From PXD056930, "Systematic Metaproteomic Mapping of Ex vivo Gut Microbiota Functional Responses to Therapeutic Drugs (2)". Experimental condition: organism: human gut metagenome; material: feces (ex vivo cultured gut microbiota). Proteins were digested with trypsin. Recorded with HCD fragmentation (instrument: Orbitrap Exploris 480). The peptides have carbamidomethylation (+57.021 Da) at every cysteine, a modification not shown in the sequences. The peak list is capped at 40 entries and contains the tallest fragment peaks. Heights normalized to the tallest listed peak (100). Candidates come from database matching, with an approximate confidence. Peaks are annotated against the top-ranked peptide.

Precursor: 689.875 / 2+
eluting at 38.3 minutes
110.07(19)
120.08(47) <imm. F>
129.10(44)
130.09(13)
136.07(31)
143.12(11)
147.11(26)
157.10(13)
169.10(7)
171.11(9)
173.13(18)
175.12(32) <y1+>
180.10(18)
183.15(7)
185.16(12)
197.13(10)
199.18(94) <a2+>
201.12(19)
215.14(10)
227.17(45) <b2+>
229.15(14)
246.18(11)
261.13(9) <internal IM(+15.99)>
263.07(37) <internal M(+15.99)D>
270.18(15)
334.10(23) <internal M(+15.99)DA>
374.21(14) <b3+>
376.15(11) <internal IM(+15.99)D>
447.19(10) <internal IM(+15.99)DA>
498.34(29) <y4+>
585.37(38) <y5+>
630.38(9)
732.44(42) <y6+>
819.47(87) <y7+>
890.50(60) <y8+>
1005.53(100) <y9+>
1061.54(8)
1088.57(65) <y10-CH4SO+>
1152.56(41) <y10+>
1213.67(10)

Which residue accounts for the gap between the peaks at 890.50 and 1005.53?
For a gap of 115.03, the match is aspartate (D), with residue mass 115.03.

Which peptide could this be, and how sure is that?
IIM(+15.99)DASFSPILR (near certain)

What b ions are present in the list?
b2 and b3.